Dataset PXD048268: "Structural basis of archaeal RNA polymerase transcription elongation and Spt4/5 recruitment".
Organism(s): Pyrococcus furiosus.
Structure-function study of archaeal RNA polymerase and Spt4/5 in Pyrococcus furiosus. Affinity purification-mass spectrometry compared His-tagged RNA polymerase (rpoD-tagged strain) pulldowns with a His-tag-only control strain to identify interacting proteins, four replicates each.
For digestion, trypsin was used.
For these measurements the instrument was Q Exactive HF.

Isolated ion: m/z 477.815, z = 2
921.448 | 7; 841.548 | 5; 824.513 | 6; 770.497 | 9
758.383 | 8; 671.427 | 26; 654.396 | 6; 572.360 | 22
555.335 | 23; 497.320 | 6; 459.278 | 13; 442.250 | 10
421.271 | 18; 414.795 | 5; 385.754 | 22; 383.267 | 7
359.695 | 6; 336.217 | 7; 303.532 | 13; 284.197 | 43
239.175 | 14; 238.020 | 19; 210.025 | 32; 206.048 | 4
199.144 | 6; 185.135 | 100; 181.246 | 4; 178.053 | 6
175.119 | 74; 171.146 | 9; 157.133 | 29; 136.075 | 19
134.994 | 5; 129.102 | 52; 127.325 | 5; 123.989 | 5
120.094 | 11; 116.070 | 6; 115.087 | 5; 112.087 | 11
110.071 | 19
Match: IAVVIAGRR
Conf.: 99%
Other contenders: none in contention
Modified residues: none; Chemical formula: C42H79N15O10; Share of listed intensity explained: 48%; Taxon: Pyrococcus furiosus; Precursor neutral mass: 953.615 Da; Order not fixed by the main ion series: A6-R8
Fragment ions: 175.119 [y1]; 284.197 [b3]; 157.133 [a2]; 671.427 [y6]; 555.335 [y5-NH3]; 385.754 [y7²⁺]; 572.360 [y5]; 421.271 [y8²⁺]; 459.278 [y4]; 112.087 [R-NH3 immonium]; 442.250 [y4-NH3]; 770.497 [y7]; 383.267 [b4]; 336.217 [y6²⁺]; 199.144 [internal-VV]; 824.513 [y8-NH3]; 654.396 [y6-NH3]; 841.548 [y8]